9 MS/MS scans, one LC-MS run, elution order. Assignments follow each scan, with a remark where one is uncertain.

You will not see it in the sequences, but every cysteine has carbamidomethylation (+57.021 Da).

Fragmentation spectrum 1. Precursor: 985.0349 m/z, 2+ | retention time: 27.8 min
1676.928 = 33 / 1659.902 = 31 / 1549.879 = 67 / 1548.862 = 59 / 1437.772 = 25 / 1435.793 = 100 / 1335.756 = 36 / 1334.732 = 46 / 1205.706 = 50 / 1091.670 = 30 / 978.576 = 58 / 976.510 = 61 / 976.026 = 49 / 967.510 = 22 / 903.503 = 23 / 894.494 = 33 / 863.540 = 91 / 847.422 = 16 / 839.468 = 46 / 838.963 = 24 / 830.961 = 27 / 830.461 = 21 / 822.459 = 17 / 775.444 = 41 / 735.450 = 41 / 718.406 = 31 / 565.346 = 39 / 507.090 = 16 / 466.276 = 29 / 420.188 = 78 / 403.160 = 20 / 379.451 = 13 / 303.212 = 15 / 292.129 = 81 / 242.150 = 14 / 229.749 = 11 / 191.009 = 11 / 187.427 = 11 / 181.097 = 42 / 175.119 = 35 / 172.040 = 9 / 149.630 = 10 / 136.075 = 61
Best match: YQQLTENIDKGIVYKR selected as M+1
How sure: firm
Close rivals: n/a
PTMs: none; Calculated mass: 1967.0476 Da; Bonds covered: 13 of 15
Assigned peaks: 175.12 is y1; 303.21 is y2; 466.28 is y3; 565.35 is y4; 735.45 is y6; 863.54 is y7; 978.58 is y8; 1091.67 is y9; 1205.71 is y10; 1334.73 is y11; 1435.79 is y12; 718.41 is y12^2; 1548.86 is y13; 1676.93 is y14; 838.96 is y14^2; 292.13 is b2; 420.19 is b3; 1659.90 is y14-NH3; 830.46 is y14-NH3^2; 894.49 is y15-NH3^2; 403.16 is b3-NH3; 976.03 is precursor-NH3^2; 242.15 is int QL; 136.08 is imm. Y; 830.96 is y14-NH3^2 iso1; 839.47 is y14^2 iso1

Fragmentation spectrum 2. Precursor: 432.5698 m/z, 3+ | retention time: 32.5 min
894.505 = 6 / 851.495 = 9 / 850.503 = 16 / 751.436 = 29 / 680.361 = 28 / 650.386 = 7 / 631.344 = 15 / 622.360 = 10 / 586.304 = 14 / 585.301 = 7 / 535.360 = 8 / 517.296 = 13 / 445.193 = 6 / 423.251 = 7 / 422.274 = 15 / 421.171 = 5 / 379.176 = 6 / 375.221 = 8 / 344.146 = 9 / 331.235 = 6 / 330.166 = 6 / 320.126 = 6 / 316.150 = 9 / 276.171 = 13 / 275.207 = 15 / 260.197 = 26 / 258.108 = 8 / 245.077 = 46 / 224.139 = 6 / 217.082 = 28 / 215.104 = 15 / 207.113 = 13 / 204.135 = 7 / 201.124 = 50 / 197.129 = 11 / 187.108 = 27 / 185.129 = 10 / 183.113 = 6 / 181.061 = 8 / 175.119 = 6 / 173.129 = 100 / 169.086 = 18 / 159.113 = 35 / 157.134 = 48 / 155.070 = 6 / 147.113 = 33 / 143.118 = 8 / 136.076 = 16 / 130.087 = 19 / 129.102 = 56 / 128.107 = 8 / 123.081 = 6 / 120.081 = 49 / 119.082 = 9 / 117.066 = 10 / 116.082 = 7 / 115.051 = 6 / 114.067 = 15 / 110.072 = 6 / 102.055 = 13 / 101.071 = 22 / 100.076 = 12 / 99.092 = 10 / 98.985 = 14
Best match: TVDEVTDIFKK selected as M+1
How sure: firm
Close rivals: n/a
PTMs: none; Calculated mass: 1293.6816 Da; Bonds covered: 9 of 10
Assigned peaks: 147.11 is y1; 275.21 is y2; 422.27 is y3; 535.36 is y4; 650.39 is y5; 751.44 is y6; 850.50 is y7; 201.12 is b2; 316.15 is b3; 445.19 is b4; 129.10 is y1-H2O; 130.09 is y1-NH3; 183.11 is b2-H2O; 173.13 is a2; 330.17 is int EVT; 344.15 is int VDE; 102.06 is imm. E; 120.08 is imm. F

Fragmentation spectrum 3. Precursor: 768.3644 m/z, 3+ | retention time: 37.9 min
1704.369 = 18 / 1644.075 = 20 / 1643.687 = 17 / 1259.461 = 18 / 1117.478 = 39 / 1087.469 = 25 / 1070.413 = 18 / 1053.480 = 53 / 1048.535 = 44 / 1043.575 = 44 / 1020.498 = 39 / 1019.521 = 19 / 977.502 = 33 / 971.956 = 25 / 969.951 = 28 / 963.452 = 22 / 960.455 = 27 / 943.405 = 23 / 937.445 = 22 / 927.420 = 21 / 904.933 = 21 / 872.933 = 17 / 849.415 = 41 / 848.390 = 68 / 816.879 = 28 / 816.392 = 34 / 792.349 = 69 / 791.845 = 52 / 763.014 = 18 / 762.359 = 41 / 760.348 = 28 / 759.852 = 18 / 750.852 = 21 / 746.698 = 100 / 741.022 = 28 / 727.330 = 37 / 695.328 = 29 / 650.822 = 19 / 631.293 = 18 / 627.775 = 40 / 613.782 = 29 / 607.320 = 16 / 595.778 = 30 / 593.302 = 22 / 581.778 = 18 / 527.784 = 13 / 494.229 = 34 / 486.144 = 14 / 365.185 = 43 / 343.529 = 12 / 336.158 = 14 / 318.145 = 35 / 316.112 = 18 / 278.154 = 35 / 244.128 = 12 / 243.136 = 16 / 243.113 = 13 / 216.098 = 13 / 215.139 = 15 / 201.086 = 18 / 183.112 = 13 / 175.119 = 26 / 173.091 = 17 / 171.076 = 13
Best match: RPLTEM(+15.99)EEDHAQELIESMK selected as M+1
How sure: good
Close rivals: n/a
PTMs: oxidation on M6; Calculated mass: 2301.0617 Da; Bonds covered: 10 of 18
Assigned peaks: 278.15 is y2; 365.19 is y3; 494.23 is y4; 607.32 is y5; 977.50 is y8; 1048.54 is y9; 593.30 is y10^2; 650.82 is y11^2; 1117.48 is b9; 627.78 is b10^2; 727.33 is b12^2; 791.85 is b13^2; 848.39 is b14^2; 904.93 is b15^2; 175.12 is b3-H2O^2; 746.70 is precursor-CH4SO^3; 762.36 is precursor-NH3^3; 792.35 is b13^2 iso1

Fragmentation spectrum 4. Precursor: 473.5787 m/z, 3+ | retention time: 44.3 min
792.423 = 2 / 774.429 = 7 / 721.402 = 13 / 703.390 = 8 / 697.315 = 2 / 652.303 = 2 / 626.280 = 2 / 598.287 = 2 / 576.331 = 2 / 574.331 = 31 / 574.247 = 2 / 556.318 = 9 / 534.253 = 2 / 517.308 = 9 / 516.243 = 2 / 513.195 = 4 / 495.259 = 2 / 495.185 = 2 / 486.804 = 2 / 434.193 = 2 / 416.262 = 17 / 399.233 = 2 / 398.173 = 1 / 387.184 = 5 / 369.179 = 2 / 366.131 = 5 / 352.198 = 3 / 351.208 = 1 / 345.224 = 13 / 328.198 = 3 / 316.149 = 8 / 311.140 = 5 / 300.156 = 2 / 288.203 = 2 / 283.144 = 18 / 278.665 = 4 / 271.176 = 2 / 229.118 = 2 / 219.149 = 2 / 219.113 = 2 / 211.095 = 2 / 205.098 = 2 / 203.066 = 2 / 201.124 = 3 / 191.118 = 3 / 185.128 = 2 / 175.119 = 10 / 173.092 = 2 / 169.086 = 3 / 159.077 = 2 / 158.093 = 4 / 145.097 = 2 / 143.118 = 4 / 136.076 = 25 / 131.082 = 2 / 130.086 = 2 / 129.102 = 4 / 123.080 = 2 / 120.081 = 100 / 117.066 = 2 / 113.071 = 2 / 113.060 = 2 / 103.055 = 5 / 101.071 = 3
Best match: FYSDLAFGTAGLR selected as M+1
How sure: firm
Close rivals: n/a
PTMs: none; Calculated mass: 1416.7038 Da; Bonds covered: 11 of 12
Assigned peaks: 175.12 is y1; 288.20 is y2; 345.22 is y3; 416.26 is y4; 517.31 is y5; 574.33 is y6; 721.40 is y7; 311.14 is b2; 398.17 is b3; 513.20 is b4; 626.28 is b5; 697.32 is b6; 158.09 is y1-NH3; 271.18 is y2-NH3; 328.20 is y3-NH3; 399.23 is y4-NH3; 556.32 is y6-H2O; 278.67 is y6-H2O^2; 703.39 is y7-H2O; 352.20 is y7-H2O^2; 774.43 is y8-H2O; 495.19 is b4-H2O; 283.14 is a2; 598.29 is a5; 131.08 is int GT-CO; 145.10 is int TA-CO; 159.08 is int GT; 173.09 is int TA; 185.13 is int LA; 191.12 is int AF-CO; 201.12 is int DL-CO; 203.07 is int SD; 205.10 is int FG; 219.11 is int AF; 229.12 is int DL; 300.16 is int DLA; 316.15 is int SDL; 366.13 is int YSD; 387.18 is int SDLA; 120.08 is imm. F; 136.08 is imm. Y

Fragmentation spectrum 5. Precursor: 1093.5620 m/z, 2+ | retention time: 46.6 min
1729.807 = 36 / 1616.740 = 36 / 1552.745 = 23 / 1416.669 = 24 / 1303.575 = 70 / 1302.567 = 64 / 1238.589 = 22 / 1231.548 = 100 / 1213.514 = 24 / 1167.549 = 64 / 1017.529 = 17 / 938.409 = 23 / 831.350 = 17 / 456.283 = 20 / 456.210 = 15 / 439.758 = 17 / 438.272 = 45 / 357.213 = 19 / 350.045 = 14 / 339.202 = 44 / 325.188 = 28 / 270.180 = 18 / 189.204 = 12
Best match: GVISVLSNIAPQETHDM(+15.99)VMK selected as M+1
How sure: tentative
Close rivals: GVISVLSNIAPQETHDMVM(+15.99)K selected as M+1 [speculative]
Assigned peaks under the best match: 1231.55 is y10; 1302.57 is y11; 1616.74 is y14; 1729.81 is y15; 270.18 is b3; 357.21 is b4; 456.28 is b5; 1167.55 is y10-CH4SO; 1213.51 is y10-H2O; 1238.59 is y11-CH4SO; 1552.75 is y14-CH4SO; 339.20 is b4-H2O; 438.27 is b5-H2O; 456.21 is int PQET; 1303.58 is y11 iso1

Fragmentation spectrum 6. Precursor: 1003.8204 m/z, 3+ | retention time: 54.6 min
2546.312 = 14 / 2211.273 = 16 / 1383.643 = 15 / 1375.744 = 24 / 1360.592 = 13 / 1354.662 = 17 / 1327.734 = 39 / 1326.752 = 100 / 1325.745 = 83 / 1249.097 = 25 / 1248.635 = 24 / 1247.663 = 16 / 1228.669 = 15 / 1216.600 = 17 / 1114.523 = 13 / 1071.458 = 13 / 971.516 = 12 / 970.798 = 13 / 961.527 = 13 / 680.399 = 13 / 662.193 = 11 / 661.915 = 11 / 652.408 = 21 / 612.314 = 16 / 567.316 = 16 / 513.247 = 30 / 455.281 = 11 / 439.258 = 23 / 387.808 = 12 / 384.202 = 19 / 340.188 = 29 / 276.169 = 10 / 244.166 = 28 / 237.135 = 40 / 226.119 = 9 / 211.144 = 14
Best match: VHFEPM(+15.99)DAN(+0.98)GEELFKFESTVVGGNIPK selected as M+1
How sure: tentative
Close rivals: n/a
Assigned peaks: 244.17 is y2; 1247.66 is y12; 1375.74 is y13; 237.14 is b2; 384.20 is b3; 513.25 is b4

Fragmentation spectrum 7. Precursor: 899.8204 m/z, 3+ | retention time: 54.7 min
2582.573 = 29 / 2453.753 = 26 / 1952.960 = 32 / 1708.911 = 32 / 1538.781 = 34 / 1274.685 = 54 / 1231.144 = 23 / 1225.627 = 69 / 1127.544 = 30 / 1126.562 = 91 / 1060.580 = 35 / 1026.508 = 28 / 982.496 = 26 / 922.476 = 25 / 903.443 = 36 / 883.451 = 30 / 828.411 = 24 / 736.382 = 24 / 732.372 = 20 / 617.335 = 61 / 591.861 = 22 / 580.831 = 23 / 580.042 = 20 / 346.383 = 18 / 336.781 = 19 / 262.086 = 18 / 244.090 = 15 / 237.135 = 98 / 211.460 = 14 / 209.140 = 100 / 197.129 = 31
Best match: HVPVITVN(+0.98)GAAVDVVVGSVEHPMLEK
How sure: fair
Close rivals: n/a
Assigned peaks: 617.34 is y5; 883.45 is y7; 982.50 is y8; 1126.56 is y10; 1225.63 is y11; 1538.78 is y14; 1708.91 is y16; 1231.14 is y24^2; 237.14 is b2; 1060.58 is b11; 1274.69 is b13; 736.38 is y6-H2O; 209.14 is a2; 197.13 is int VP

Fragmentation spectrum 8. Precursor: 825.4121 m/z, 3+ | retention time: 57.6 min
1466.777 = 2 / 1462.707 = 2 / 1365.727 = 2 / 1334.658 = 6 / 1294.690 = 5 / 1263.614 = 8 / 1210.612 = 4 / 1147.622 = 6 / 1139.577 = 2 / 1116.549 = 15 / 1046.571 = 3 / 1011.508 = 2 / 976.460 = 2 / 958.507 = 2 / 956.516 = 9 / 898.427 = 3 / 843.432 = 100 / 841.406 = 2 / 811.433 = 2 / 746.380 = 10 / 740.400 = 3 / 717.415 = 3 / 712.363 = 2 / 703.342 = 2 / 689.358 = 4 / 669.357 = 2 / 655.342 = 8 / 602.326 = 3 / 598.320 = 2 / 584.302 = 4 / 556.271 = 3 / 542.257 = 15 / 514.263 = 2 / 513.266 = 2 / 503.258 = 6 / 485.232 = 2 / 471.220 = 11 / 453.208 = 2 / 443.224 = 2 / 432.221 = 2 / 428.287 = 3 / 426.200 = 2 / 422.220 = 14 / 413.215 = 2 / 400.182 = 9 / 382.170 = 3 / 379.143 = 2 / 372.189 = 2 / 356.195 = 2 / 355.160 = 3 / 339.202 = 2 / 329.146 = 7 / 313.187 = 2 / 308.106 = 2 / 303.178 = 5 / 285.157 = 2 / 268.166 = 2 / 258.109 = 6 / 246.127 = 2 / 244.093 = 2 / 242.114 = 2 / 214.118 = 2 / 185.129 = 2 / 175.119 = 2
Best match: AADAAAAIGEGLQAFCIPGSVAEQR selected as M+1
How sure: firm
Close rivals: n/a
PTMs: only the fixed ones; Calculated mass: 2472.2067 Da; Bonds covered: 22 of 24
Assigned peaks: 175.12 is y1; 303.18 is y2; 432.22 is y3; 503.26 is y4; 602.33 is y5; 689.36 is y6; 746.38 is y7; 843.43 is y8; 422.22 is y8^2; 956.52 is y9; 1116.55 is y10; 1263.61 is y11; 1334.66 is y12; 1462.71 is y13; 258.11 is b3; 329.15 is b4; 400.18 is b5; 471.22 is b6; 542.26 is b7; 655.34 is b8; 712.36 is b9; 841.41 is b10; 898.43 is b11; 1011.51 is b12; 1139.58 is b13; 1210.61 is b14; 413.22 is y8-H2O^2; 382.17 is b5-H2O; 453.21 is b6-H2O; 372.19 is a5; 443.22 is a6; 514.26 is a7; 185.13 is int AI; 214.12 is int AAA; 242.11 is int PGS; 244.09 is int GEG; 268.17 is int IPG; 285.16 is int AAAA; 308.11 is int FC; 313.19 is int LQA; 379.14 is int AFC

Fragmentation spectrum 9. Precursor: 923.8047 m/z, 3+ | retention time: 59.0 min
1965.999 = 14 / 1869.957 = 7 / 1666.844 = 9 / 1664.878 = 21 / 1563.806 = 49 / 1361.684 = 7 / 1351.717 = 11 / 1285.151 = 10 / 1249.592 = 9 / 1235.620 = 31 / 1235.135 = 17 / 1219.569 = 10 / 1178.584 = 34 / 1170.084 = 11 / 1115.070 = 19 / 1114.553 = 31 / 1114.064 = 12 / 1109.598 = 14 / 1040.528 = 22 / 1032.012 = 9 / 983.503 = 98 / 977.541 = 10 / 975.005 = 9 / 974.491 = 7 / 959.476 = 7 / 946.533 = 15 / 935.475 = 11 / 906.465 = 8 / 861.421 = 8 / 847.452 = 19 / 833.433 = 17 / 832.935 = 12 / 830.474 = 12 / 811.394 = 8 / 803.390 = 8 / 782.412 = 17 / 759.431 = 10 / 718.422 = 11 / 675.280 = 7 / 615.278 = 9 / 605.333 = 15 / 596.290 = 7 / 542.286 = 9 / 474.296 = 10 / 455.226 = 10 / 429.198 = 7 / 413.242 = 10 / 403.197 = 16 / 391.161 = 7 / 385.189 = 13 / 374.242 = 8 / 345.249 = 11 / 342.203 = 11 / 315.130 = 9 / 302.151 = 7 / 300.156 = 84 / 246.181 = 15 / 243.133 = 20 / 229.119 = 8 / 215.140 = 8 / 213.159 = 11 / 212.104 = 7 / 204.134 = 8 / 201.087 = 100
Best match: AEVIEFNPGFTPDNKYVEIMEVVK selected as M+1
How sure: firm
Close rivals: n/a
PTMs: none; Calculated mass: 2767.3779 Da; Bonds covered: 18 of 23
Assigned peaks: 246.18 is y2; 345.25 is y3; 474.30 is y4; 605.33 is y5; 718.42 is y6; 847.45 is y7; 946.53 is y8; 1109.60 is y9; 1351.72 is y11; 1563.81 is y13; 782.41 is y13^2; 1664.88 is y14; 832.94 is y14^2; 906.47 is y15^2; 1966.00 is y17; 983.50 is y17^2; 1040.53 is y18^2; 1114.06 is y19^2; 1178.58 is y20^2; 1235.14 is y21^2; 201.09 is b2; 300.16 is b3; 413.24 is b4; 542.29 is b5; 803.39 is b7; 974.49 is y17-H2O^2; 975.01 is y17-NH3^2; 1032.01 is y18-NH3^2; 1170.08 is y20-NH3^2; 212.10 is int NP; 213.16 is int VI; 215.14 is int IE-CO; 229.12 is int EV; 243.13 is int IE; 302.15 is int PGF; 342.20 is int EVI; 391.16 is int EFN; 403.20 is int PGFT; 455.23 is int PDNK; 615.28 is int PGFTPD; 833.43 is y14^2 iso1

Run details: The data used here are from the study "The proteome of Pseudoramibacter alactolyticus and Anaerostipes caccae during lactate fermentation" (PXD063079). The study covers Anaerostipes caccae and Pseudoramibacter alactolyticus. The sample: material: cells; time: mid-exponential phase. Cleaved with trypsin. Fragmentation by HCD; spectra measured on Q Exactive.